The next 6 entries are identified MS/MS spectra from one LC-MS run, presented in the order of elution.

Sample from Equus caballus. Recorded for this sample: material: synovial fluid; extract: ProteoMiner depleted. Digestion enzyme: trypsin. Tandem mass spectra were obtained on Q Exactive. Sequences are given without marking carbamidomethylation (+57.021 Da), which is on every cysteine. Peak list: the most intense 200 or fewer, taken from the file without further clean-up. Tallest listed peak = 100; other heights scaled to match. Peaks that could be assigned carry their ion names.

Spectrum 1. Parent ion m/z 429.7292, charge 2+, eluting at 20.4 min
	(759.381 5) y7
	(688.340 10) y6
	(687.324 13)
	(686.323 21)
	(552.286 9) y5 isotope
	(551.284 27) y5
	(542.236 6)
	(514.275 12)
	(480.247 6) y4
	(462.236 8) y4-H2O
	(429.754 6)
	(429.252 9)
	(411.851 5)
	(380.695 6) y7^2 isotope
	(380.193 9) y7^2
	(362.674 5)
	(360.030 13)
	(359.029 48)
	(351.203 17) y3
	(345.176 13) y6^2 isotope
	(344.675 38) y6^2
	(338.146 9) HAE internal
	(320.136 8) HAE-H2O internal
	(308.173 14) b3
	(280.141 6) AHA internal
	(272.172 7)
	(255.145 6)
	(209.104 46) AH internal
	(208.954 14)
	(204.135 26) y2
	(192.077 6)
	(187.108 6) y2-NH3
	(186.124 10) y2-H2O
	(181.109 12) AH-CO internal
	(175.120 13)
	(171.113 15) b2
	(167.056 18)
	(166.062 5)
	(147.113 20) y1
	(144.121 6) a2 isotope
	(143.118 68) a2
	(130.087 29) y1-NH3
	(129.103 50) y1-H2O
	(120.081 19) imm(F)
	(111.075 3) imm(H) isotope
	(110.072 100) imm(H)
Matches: {"VAHAEFGK": "very high"}
Mods: none; Intensity explained: 74%; Cleavages seen: 7 of 7

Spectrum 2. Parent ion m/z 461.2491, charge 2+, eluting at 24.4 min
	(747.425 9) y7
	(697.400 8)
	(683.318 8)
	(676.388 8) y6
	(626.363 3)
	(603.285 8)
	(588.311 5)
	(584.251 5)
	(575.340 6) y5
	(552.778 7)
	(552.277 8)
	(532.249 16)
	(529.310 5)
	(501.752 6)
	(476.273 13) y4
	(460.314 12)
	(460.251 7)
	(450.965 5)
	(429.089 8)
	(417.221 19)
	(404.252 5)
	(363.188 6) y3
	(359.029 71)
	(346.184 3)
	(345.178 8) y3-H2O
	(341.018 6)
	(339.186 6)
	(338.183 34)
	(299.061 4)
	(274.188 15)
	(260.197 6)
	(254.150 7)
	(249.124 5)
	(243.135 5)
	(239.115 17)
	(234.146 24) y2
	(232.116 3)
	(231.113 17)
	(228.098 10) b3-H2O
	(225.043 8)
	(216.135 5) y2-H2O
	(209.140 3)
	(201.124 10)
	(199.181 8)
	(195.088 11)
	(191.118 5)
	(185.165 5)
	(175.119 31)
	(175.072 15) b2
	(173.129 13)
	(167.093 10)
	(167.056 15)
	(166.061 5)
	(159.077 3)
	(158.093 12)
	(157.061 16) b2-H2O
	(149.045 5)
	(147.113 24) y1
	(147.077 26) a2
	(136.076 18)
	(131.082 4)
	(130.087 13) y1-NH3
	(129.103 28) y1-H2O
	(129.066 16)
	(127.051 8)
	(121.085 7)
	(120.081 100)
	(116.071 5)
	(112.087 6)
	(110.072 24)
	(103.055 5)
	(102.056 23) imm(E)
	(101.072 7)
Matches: {"SSATVLESK": "very high"}
Mods: none; Intensity explained: 26%; Cleavages seen: 7 of 8
Probable co-eluting peptide: GDFADAGNR [z=2] - y1 175.12, y3 346.18, y4 417.22, y5 532.25, y6 603.29

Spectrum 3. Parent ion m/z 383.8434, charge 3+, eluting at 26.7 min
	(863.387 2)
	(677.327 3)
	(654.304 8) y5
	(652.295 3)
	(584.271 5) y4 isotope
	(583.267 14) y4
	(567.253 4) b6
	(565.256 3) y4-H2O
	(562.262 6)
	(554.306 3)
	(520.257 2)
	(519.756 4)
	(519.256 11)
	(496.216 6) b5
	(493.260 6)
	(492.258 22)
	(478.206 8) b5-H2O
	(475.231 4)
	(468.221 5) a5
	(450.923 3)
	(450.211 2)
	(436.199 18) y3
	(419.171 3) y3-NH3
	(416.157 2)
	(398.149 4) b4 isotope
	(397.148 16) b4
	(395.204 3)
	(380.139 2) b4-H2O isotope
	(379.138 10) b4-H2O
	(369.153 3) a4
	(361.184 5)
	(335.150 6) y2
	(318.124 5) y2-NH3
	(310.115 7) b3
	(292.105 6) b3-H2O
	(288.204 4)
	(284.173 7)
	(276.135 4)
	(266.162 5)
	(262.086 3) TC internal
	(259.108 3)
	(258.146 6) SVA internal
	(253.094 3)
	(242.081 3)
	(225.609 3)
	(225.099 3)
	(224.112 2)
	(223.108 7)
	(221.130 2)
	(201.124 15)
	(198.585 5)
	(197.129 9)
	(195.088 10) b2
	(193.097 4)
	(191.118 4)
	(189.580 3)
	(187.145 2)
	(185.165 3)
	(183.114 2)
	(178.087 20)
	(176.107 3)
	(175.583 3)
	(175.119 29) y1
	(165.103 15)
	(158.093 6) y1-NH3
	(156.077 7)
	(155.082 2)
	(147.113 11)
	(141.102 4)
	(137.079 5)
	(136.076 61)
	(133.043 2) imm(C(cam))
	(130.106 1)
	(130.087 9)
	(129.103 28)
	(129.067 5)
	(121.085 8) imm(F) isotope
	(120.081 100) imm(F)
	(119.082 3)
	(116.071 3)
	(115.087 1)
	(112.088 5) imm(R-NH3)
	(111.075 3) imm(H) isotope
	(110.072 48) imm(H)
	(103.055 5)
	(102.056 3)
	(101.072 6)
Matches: {"HGDSVAFTCR": "very high"}
Mods: only the fixed ones; Intensity explained: 49%; Cleavages seen: 8 of 9

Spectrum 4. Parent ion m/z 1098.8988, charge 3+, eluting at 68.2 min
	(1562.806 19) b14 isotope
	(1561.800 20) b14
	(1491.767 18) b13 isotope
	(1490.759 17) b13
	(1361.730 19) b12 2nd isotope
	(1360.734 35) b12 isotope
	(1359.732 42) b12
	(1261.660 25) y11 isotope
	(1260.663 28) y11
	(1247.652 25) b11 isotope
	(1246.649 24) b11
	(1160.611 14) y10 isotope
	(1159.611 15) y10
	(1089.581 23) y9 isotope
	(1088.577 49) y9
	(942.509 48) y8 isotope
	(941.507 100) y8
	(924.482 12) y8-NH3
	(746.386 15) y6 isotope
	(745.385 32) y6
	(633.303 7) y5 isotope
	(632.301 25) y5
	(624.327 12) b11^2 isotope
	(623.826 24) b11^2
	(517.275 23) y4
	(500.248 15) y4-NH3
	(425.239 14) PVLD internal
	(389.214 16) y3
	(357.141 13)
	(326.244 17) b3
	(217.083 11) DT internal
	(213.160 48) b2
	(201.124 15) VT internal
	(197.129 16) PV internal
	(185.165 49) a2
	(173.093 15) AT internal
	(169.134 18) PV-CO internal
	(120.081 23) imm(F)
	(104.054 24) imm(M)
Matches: {"IVIFTQGRDDTIMATGSEVTAFPVLDQNQK": "high"}
Mods: none; Intensity explained: 99%; Cleavages seen: 14 of 29

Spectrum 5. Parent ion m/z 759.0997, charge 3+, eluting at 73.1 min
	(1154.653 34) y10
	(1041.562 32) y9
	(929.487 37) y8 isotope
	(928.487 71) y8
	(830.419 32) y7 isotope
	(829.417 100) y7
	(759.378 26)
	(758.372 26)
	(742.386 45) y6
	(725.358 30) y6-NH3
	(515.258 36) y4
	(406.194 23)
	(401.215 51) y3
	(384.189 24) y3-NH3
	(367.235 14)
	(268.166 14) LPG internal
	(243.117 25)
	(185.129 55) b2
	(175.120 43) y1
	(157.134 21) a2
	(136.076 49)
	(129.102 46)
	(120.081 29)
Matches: {"IALPGLAGAGNSVLLVSNLNPER": "high"}
Mods: none; Intensity explained: 72%; Cleavages seen: 9 of 22

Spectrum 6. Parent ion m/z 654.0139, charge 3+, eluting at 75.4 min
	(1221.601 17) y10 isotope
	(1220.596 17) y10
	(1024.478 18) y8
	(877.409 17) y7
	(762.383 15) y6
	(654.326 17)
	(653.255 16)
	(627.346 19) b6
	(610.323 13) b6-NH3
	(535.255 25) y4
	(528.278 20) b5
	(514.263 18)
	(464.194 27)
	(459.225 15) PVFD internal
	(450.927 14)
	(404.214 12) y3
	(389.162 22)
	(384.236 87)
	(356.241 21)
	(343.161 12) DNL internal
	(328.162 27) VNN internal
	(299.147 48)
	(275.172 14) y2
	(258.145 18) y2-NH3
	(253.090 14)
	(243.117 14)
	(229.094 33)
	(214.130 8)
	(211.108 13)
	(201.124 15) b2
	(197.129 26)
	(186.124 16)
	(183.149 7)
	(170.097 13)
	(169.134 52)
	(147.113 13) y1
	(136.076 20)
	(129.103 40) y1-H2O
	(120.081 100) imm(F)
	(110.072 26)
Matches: {"ISVNNVLPVFDNLMEQK": "very high"}
Mods: none; Intensity explained: 46%; Cleavages seen: 11 of 16